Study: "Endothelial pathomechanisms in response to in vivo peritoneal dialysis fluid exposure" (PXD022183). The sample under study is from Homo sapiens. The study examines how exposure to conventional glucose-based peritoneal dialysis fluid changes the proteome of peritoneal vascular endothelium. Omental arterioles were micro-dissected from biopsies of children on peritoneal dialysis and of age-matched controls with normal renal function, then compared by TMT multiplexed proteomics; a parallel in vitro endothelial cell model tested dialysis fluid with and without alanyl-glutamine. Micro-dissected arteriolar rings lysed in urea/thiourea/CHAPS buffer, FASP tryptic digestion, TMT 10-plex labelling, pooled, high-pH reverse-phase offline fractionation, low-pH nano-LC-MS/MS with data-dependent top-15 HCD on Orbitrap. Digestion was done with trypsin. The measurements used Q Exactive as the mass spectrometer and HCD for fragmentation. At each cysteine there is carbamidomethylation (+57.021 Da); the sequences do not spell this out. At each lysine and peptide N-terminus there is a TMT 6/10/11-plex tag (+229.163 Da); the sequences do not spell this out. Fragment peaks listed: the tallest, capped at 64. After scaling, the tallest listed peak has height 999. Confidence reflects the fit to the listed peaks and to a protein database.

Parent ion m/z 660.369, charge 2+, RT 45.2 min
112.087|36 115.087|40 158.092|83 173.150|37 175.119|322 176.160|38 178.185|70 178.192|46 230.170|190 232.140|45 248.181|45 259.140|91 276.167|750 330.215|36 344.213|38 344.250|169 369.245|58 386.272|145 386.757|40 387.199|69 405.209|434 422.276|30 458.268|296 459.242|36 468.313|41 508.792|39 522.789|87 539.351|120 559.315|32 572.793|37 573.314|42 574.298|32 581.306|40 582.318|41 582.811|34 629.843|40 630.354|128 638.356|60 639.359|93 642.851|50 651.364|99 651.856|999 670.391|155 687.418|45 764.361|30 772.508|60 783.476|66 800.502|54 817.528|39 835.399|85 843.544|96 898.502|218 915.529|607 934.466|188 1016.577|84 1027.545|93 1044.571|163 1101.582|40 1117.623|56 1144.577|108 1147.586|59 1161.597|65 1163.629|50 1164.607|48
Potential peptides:
1) RVAMIDETR - very strong
Elemental formula: C52[13C]4H99N16[15N]O17S
Monoisotopic mass: 1318.7230 Da
Matched intensity: 75%
Fragment matches:
imm(R-NH3) 112.087
y1-NH3 158.092
y1 175.119
cleaved tag 230.170
y2-NH3 259.140
y2 276.167
b4++ 344.213
b1 386.272
y3-H2O 387.199
y3 405.209
b6++ 458.268
b2-NH3 468.313
b7++ 522.789
b3-NH3 539.351
b8++ 573.314
precursor-H2O++ 651.364
precursor-NH3++ 651.856
b4-NH3 670.391
b4 687.418
y6 764.361
a5 772.508
b5-NH3 783.476
b5 800.502
y7 835.399
b6-NH3 898.502
b6 915.529
y8 934.466
a7 1016.577
b7-NH3 1027.545
b7 1044.571